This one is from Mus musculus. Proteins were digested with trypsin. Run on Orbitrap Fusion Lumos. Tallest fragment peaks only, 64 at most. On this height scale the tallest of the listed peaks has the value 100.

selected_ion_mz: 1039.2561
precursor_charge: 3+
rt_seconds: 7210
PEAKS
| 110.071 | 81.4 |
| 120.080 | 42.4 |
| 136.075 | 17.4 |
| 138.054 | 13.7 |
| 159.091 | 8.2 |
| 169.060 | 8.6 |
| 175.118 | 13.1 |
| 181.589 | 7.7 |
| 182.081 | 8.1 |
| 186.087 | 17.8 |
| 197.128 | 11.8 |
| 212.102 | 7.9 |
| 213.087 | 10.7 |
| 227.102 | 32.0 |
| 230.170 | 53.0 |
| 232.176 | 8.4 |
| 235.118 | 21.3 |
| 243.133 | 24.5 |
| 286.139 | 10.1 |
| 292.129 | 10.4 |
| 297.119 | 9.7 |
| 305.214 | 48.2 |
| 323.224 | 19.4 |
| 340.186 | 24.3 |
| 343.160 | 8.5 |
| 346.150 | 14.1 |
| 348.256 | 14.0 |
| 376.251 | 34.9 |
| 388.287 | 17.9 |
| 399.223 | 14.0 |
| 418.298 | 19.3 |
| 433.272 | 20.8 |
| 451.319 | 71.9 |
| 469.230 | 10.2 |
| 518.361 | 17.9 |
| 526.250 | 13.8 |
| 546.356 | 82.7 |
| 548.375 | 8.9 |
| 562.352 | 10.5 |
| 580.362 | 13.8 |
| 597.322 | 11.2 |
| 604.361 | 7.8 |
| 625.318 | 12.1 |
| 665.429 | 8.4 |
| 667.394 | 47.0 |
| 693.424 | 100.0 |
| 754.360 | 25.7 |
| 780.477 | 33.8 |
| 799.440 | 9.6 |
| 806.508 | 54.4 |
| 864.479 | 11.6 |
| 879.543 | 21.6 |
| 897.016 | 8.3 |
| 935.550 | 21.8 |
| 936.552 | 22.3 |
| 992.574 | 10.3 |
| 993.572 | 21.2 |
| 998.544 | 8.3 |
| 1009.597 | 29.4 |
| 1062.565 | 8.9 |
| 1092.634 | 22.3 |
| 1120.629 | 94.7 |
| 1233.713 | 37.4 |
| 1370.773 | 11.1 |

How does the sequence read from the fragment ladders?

The uncharged mass of the precursor at m/z 1039.2561 (3+) is 3114.746 Da.

The y series goes from the C-terminus, and its starting value is water plus a proton (19.018):
y1 451.319: +432.301 = K(+304.21)
y2 580.362: +129.043 = E
y3 667.394: +87.032 = S
y4 780.477: +113.083 = L/I
y5 879.543: +99.066 = V
Taking the last y ion from MH+ leaves 2236.21 = an unresolved gap

b ions: N-terminus first, starting mass one proton (1.007):
b1 376.251: +375.244 = A with the terminal +304.21
b2 433.272: +57.021 = G
b3 546.356: +113.084 = L/I
b4 693.424: +147.068 = F
b5 806.508: +113.084 = L/I
b6 935.550: +129.042 = E
b7 992.574: +57.024 = G
b8 1120.629: +128.055 = Q
b9 1233.713: +113.084 = L/I
b10 1370.773: +137.060 = H

From b 1370.773, y 879.543 and the neutral mass: 866.45 = an unresolved gap

The steps fix [+304.2071]-AGLFLEGQLH[866.45 Da]VLSEK[+304.2071], where a mass stands for residues that they leave open. I and L are not distinguished.

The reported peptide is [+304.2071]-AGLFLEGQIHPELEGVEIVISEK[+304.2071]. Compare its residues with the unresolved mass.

The gap of 866.45 is PELEGVEI, calculated 866.439.
Total: 3114.746 Da calculated, 3114.746 Da from the precursor.

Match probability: 99%
Peak annotations: 693.42 b4, 1120.63 b8, 546.36 b3, 110.07 immonium H, 451.32 y1, 806.51 b5, 305.21 tag ion, 667.39 y3, 120.08 immonium F, 1233.71 b9, 376.25 b1, 780.48 y4, 227.10 PE internal, 243.13 LE internal, 340.19 PEL internal, 936.55 b6 iso1, 1092.63 a8, 935.55 b6, 879.54 y5, 235.12 HP internal, 433.27 b2, 518.36 a3, 186.09 GQ internal, 348.26 a1, 399.22 LEGV internal, 526.25 PELEG internal, 580.36 y2, 625.32 PELEGV internal, 1370.77 b10, 562.35 y2-H2O, 992.57 b7, 469.23 PELE internal, 286.14 EGV internal, 1062.57 b17++, 665.43 a4